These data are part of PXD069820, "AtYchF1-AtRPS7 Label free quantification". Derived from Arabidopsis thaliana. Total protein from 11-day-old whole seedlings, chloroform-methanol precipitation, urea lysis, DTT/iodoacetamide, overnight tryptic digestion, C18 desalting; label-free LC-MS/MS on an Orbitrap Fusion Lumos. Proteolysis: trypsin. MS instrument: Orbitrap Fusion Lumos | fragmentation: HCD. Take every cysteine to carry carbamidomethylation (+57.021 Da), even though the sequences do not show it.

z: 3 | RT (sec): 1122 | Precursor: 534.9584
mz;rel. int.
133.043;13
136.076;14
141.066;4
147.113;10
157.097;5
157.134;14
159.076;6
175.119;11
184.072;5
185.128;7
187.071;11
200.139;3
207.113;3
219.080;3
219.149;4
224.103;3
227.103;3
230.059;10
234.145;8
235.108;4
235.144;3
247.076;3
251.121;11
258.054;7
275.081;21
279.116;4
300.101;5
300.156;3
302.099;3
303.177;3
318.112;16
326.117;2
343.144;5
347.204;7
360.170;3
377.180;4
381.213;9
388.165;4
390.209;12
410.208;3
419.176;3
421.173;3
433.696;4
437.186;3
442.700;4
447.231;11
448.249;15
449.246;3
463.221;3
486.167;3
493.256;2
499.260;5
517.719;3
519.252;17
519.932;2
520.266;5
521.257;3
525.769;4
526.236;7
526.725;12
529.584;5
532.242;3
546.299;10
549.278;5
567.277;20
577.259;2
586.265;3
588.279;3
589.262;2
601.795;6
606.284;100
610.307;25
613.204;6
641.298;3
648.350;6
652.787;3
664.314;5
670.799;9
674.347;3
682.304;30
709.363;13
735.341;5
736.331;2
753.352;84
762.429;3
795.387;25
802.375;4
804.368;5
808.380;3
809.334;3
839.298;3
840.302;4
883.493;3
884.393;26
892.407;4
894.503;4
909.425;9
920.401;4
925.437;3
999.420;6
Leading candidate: ALAKPPTSQYVNASR
Certainty: fairly confident
Modified residues: none
Explained intensity: 14%
Cleavages seen: 6 of 14
Order taken from the database: A1-L2, A3-K4, P5-Q9, N12-S14
Fragment assignments: 136.076 (imm. Y) | 157.134 (a2+) | 175.119 (y1+) | 185.128 (b2+) | 410.208 (y7-H2O++) | 447.231 (y4+) | 546.299 (y5+) | 601.795 (y11-NH3++) | 610.307 (y11++) | 709.363 (y6+) | 894.503 (b9+)